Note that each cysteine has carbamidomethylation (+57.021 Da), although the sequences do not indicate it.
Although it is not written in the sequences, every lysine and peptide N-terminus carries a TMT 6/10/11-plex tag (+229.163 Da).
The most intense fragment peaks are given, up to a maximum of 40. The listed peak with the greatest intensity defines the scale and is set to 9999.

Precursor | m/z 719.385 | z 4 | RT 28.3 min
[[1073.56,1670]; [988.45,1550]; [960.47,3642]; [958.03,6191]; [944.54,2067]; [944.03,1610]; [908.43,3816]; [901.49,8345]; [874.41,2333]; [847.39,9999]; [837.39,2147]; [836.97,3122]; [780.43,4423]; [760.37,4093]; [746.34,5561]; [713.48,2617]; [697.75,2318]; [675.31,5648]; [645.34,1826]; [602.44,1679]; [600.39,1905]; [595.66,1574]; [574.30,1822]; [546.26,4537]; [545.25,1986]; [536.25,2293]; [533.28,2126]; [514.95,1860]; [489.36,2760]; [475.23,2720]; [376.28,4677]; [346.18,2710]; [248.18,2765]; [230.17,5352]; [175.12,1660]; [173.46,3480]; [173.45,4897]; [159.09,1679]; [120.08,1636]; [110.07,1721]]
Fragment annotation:
mz,ion
175.12,y1
346.18,y3
475.23,y4
546.26,y5
675.31,y6
746.34,y7
847.39,y8
960.47,y9
1073.56,y10
944.03,y15 2+
574.30,b3
645.34,b4
760.37,b5
874.41,b6
988.45,b7
780.43,b10 2+
836.97,b11 2+
901.49,b12 2+
958.03,b13 2+
600.39,internal KLE
713.48,internal LKLE
230.17,intact tag
944.54,y15 2+ isotope
Best hit: QSEADNNTLKLELITAEAEGNR, almost certain
Mods: only the fixed ones
Monoisotopic mass: 2873.5136 Da
Matched intensity: 66%
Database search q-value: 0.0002
From protein: Testis-specific gene 10 protein (TSGA10, Q9BZW7)
Location: 433-454
Protein's organism: Homo sapiens

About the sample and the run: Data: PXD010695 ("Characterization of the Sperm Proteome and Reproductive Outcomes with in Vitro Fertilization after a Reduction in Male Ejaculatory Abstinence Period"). The sample under study is from Homo sapiens. Recorded for this sample: material: sperm from semen; clinical group: normal. The peptides result from digestion with trypsin. Run on Orbitrap Fusion, fragmented with HCD.